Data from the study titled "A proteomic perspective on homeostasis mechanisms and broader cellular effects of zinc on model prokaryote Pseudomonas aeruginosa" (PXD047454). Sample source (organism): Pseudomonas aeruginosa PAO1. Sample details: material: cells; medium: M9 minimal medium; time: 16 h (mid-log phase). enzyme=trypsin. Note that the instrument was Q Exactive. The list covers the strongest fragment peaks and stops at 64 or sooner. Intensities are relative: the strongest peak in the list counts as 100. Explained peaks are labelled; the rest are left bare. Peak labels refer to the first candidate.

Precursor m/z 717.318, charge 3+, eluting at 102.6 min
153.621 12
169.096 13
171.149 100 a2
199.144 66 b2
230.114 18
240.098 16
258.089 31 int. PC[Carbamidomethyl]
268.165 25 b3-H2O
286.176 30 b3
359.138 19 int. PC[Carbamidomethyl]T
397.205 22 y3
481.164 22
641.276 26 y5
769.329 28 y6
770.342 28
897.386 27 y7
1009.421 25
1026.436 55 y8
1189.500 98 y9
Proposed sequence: VVSMPC[Carbamidomethyl]TSVYEQQDESYK
P(correct): 90%
Intensity explained: 80% | Bond coverage: 8 of 17 | Organism: Pseudomonas aeruginosa | Observed mass: 2148.932 Da | Stretches of unproven order: M4-V9, D14-E15, S16-K18